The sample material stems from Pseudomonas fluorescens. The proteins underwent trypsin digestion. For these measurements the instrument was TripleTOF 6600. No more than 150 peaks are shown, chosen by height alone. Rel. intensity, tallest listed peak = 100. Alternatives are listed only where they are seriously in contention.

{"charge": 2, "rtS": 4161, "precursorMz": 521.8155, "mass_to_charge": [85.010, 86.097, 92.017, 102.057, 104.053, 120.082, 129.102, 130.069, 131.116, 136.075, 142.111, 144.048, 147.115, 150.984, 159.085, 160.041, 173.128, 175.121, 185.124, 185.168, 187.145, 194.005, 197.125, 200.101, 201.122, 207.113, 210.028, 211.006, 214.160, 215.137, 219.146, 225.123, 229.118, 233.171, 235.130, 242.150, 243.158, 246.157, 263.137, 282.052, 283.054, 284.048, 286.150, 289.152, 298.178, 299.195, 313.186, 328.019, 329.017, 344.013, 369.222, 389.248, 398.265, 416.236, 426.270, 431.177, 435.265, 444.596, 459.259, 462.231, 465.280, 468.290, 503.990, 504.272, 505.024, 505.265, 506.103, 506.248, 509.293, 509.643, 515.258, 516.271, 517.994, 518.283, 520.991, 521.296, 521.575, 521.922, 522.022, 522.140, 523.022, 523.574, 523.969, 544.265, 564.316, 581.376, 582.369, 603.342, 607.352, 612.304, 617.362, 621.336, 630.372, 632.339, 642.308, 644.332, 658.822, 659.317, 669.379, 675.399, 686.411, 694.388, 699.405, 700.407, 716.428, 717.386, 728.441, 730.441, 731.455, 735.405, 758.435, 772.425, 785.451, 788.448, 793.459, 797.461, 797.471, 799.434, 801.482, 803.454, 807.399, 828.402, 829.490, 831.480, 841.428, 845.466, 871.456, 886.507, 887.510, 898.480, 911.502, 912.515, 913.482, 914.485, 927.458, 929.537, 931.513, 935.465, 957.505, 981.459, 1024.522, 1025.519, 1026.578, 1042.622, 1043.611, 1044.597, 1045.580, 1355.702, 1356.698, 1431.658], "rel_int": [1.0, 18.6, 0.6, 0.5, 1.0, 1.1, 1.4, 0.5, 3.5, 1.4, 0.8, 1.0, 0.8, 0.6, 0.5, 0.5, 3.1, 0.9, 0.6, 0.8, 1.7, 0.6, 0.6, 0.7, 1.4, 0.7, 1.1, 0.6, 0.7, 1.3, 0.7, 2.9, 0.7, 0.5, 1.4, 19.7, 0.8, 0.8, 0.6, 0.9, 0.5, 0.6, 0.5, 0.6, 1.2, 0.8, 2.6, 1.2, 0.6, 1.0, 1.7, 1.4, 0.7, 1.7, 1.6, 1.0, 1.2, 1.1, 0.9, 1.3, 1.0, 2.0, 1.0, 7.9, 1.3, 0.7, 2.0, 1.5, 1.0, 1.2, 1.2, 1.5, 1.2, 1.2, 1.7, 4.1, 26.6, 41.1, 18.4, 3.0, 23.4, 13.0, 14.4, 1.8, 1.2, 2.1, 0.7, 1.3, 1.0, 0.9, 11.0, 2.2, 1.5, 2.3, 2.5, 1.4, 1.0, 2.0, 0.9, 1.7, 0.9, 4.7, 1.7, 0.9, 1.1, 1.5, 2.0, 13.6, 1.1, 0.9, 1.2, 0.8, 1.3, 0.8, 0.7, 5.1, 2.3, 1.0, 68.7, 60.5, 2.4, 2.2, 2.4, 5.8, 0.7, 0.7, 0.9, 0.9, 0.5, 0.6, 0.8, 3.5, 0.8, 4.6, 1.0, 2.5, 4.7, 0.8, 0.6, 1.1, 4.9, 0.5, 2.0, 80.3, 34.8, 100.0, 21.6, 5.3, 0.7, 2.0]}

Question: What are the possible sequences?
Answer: {"IQALIDTLR": "99%"}

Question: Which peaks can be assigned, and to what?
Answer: 86.097 immonium L/I, 175.121 y(1), 225.123 b(2)-NH3, 242.150 b(2), 313.186 b(3), 389.248 y(3), 426.270 b(4), 465.280 y(8)++, 504.272 y(4), 617.362 y(5), 730.441 y(6), 801.482 y(7), 912.515 y(8)-NH3, 929.537 y(8), 1042.622 p

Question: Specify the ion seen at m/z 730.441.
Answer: The ion y(6) gives the peak at m/z 730.441; it corresponds to the last 6 residues (LIDTLR), charge 1+.

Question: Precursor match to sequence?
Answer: Expected m/z 521.8164; deviation -1.7 ppm.

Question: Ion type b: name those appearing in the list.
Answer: b2, b3 and b4.